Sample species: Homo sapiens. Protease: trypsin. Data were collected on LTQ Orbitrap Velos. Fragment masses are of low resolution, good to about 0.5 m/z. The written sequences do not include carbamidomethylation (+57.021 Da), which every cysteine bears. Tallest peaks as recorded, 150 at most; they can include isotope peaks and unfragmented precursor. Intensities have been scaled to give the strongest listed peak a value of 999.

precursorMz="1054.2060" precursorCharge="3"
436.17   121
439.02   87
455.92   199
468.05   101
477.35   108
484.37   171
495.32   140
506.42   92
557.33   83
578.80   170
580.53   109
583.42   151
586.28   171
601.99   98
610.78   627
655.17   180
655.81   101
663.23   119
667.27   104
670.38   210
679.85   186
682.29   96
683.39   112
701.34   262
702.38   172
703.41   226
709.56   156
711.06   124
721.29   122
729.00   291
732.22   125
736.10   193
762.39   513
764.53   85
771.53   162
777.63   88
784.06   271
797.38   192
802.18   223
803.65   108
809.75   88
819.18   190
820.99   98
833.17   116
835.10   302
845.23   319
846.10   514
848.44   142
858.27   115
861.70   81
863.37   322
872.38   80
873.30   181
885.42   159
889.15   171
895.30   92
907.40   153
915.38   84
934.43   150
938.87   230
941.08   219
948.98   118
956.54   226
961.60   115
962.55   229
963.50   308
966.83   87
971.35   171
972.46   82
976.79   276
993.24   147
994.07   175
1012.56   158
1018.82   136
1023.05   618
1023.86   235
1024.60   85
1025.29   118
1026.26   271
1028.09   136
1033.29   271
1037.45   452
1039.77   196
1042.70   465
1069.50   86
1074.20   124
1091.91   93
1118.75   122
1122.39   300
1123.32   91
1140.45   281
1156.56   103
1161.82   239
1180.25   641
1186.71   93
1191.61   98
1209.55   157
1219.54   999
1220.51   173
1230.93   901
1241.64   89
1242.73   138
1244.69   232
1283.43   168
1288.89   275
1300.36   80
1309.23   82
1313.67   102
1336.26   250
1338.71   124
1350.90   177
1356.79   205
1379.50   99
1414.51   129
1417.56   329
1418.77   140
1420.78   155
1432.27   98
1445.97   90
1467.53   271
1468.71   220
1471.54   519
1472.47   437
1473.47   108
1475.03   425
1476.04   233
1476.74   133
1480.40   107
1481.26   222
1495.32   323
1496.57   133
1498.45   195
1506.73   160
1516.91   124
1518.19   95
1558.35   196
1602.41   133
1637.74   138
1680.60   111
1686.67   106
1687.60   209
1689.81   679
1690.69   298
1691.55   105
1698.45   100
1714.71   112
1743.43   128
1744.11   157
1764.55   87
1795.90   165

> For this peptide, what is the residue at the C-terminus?
Arginine (R)

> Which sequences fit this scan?
KVSGTLDTPEKTVDSQGPTPVCTPTFLER
Est. probability: 99%
Other candidates: none close

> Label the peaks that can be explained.
b6 (586.28), b7 (701.34), y6 (762.39), y14^2+ or b8 (802.18), b16-18^2+ (835.10), y15^2+ (845.23), y7 (863.37), b17^2+ (872.38), b19^2+ (971.35), b21^2+ (1069.50), y9 (1122.39), y9 M+1 (1123.32), b11 (1156.56), y21^2+ (1180.25), y10 (1219.54), y10 M+1 (1220.51), y22^2+ (1230.93), b13 (1356.79), y12 (1417.56), b14 (1471.54), b14 M+1 (1472.47), y28^2+ (1516.91), b16 (1686.67), y15 (1689.81), y15 M+1 (1690.69)